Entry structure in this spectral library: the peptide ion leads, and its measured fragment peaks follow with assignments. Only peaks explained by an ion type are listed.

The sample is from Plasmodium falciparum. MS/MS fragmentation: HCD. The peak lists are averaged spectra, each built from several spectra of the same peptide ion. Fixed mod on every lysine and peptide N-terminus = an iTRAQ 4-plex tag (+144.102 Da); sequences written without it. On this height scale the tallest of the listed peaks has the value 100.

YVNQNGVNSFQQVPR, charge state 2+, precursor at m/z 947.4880
145.11	79	intact tag
158.09	10	y1-NH3
175.12	46	y1
254.16	9	y2-H2O
272.17	45	y2
280.18	15	a1
308.17	28	b1
371.24	29	y3
407.24	14	b2
493.29	14	a3
499.30	24	y4
521.28	100	b3
621.35	18	a4
627.36	30	y5
649.34	75	b4
774.42	14	y6
861.46	26	y7
938.97	13	parent-NH3++
975.51	26	y8
1131.59	30	y10
Conf.: 99%

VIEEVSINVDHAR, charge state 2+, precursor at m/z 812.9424
102.06	3	immonium E
110.07	24	immonium H
145.11	59	intact tag
158.09	3	y1-NH3
175.12	27	y1
201.12	3	internal SI
209.10	5	internal HA
215.14	7	internal IE-CO
216.18	28	a1
243.13	3	internal IE
244.18	54	b1
246.16	9	y2
253.09	3	internal DH
329.27	4	a2
357.26	21	b2
366.19	8	y3-NH3
372.18	3	internal IEE
383.22	100	y3
458.31	10	a3
481.22	5	y4-NH3
486.31	34	b3
498.24	8	y4
587.36	9	a4
597.31	5	y5
615.35	50	b4
694.33	6	y6-NH3
711.36	17	y6
714.42	17	b5
783.44	12	b6-H2O
801.45	7	b6
803.94	4	parent-H2O++
804.44	5	parent-NH3++
824.44	11	y7
894.45	5	y8-NH3
896.53	5	b7-H2O
911.47	44	y8
993.52	3	y9-NH3
1010.54	30	y9
1121.57	4	y10-H2O
1139.58	25	y10
1250.62	6	y11-H2O
1268.63	29	y11
1363.70	3	y12-H2O
1364.69	4	y12-NH3
1381.71	31	y12
Conf.: 99%

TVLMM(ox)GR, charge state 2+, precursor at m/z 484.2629
145.11	30	intact tag
158.09	13	y1-NH3
175.12	16	y1
215.11	6	y2-NH3
218.16	21	a1
232.14	8	y2
246.16	24	b1
315.18	7	y3-CH4SO
317.23	9	a2
345.23	16	b2
430.32	6	a3
446.22	16	y4-CH4SO
452.27	100	parent-CH4SO++
458.31	19	b3
510.22	3	y4
559.31	23	y5-CH4SO
589.35	6	b4
623.30	4	y5
658.37	32	y6-CH4SO
722.37	4	y6
Conf.: 85%
Other possibilities: TVLM(ox)MGR [10%]